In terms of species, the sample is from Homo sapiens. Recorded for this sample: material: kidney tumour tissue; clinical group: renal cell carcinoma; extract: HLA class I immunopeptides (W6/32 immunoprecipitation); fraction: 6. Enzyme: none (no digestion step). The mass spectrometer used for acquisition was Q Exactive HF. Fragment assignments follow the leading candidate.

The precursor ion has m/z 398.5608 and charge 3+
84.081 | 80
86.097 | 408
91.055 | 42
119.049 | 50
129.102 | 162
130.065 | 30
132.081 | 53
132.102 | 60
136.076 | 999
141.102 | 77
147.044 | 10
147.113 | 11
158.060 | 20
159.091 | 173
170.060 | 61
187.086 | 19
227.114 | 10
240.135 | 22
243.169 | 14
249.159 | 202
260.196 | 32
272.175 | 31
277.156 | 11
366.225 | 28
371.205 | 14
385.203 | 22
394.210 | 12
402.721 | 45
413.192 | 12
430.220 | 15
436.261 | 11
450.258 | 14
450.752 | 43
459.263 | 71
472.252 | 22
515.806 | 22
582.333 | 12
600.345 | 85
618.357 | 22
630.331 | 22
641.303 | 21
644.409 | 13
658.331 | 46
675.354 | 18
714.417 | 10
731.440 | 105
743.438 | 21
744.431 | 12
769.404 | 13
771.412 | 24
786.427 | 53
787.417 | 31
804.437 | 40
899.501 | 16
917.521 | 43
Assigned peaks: 132.10 is y1 +L, 260.20 is y2 +K, 644.41 is y5 +RVE, 731.44 is y6 +S, 366.23 is y6²⁺, 917.52 is y7 +W, 459.26 is y7²⁺, 515.81 is y8²⁺ +L, 277.16 is b2 +YL, 243.17 is y2-NH3, 714.42 is y6-NH3, 899.50 is y7-H2O, 450.26 is y7-H2O²⁺, 450.75 is y7-NH3²⁺, 787.42 is b6-H2O, 249.16 is a2, 430.22 is WSR internal, 472.25 is SRVE internal, 84.08 is imm K-NH3, 86.10 is imm L/I, 136.08 is imm Y, 159.09 is imm W
Interpretation: YLWSRVEKL 99%
PTMs: none
Formula: C57H88N14O14
Theoretical neutral mass: 1192.6604 Da
Intensity explained: 69%
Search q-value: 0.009
Source protein: Leucine-rich repeat serine/threonine-protein kinase 2 (LRRK2, Q5S007)
Residues whose order the peaks leave open: R5-E7